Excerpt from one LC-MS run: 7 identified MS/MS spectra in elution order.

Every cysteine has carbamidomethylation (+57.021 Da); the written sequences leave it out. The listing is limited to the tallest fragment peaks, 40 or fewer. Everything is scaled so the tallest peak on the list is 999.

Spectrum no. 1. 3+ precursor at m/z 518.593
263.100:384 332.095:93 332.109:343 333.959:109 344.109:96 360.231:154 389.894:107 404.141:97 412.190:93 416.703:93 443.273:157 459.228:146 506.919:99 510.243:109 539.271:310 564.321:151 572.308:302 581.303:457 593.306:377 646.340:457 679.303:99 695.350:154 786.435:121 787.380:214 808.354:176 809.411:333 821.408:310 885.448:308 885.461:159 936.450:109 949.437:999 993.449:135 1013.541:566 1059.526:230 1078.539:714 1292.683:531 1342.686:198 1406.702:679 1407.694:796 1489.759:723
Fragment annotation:
y3 360.231
y8 949.437
y9(2+) 539.271
y11(2+) 646.340
y12 1406.702
b2 263.100
y4-64 443.273
y9-64 1013.541
y9-18 1059.526
y12-64 1342.686
y12-17(2+) 695.350
b4-18 459.228
y12 isotope 1407.694
Sequences that fit:
#1 FDTIKPSEEM(ox)KGR: 90%

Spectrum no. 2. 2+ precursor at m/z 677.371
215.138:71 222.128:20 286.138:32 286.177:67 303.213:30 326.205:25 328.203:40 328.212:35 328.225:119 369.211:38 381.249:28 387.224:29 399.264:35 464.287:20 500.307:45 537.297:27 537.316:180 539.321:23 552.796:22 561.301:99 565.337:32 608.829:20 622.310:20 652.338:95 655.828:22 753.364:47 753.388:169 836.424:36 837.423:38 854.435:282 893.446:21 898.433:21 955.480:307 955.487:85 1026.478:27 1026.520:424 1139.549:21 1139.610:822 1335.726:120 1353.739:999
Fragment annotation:
y2 303.213
y4 537.316
y5 652.338
y6 753.388
y7 854.435
y8 955.487
y9 1026.520
y10 1139.610
b2 215.138
b3 328.225
b4 399.264
b5 500.307
y7-18 836.424
y7-17 837.423
y10-18(2+) 561.301
b4-18 381.249
prec 1353.739
int. LAT 286.177
int. LATT 387.224
Sequences that fit:
#1 TILATTTDAYRK: 99%

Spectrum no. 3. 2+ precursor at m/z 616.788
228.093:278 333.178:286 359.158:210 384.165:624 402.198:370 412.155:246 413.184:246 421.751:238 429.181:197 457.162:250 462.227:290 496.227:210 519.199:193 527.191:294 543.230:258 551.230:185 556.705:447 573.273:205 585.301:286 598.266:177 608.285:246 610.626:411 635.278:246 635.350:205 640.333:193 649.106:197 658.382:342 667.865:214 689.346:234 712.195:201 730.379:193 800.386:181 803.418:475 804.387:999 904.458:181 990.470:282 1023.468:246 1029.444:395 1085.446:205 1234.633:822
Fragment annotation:
y7 689.346
y8 804.387
y9 990.470
b4 429.181
b4-17 412.155
b5-17 527.191
prec-17(2+) 608.285
Sequences that fit:
#1 ANGWDAGLDTGR: 90%

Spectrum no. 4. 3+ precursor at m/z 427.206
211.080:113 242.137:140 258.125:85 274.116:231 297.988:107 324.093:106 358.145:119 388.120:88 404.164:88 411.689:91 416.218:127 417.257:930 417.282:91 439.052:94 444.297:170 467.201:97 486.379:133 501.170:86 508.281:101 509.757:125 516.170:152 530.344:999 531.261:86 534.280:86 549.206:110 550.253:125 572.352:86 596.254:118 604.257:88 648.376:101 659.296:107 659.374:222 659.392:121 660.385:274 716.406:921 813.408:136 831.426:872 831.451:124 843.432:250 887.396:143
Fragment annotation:
y4 417.257
y5 530.344
y6 659.392
y7 716.406
y8 831.426
y8(2+) 416.218
y8-18 813.408
Sequences that fit:
#1 FDWDGEIGGKR: 99%

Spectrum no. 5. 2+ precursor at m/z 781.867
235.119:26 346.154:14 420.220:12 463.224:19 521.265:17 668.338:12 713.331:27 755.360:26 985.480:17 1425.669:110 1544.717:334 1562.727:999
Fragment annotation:
y4 420.220
y5 521.265
y6 668.338
y7 755.360
y9 985.480
y13 1425.669
y13(2+) 713.331
b2 235.119
b4 463.224
b3-18 346.154
prec 1562.727
Sequences that fit:
#1 HPEVDMVSFTGSTR: 99%

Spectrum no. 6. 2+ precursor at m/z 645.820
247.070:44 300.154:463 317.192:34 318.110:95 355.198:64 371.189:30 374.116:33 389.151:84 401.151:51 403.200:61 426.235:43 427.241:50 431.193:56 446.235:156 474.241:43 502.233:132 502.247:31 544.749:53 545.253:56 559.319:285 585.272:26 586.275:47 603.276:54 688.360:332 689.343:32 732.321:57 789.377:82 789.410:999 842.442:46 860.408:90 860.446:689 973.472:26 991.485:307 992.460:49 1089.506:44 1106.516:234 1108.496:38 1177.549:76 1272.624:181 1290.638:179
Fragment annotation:
y3 317.192
y4 446.235
y5 559.319
y6 688.360
y7 789.410
y8 860.446
y9 991.485
y10 1106.516
y11 1177.549
b3 300.154
b4 431.193
b5 502.233
b6 603.276
b7 732.321
y8-18 842.442
y9-18 973.472
y10-18(2+) 544.749
b6-18 585.272
a4 403.200
prec 1290.638
int. ADM 318.110
int. ADMA 389.151
y10-18(2+) isotope 545.253
Sequences that fit:
#1 LADMATELEAAR: 99%

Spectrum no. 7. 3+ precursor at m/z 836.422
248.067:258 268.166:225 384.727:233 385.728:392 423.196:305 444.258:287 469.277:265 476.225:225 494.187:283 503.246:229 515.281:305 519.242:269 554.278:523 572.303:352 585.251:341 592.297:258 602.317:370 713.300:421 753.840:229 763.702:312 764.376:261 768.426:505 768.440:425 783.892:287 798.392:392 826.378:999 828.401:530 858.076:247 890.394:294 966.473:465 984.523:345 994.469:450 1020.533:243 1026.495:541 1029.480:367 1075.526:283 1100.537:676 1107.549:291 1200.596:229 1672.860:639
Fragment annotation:
y4 444.258
y7 768.440
y7(2+) 384.727
y9 984.523
y11 1200.596
b8 798.392
b10 1026.495
y11-17(2+) 592.297
Sequences that fit:
#1 VTPPASMNDLPALTDDTPVQTAPR: 90%

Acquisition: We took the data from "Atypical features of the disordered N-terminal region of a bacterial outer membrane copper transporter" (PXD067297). Biological source: Caulobacter vibrioides NA1000. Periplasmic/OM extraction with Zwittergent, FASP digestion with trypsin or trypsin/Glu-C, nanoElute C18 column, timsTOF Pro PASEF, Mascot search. The sample: strain: NA1000; medium: PYE. Proteolysis was carried out with trypsin. The instrument was timsTOF Pro.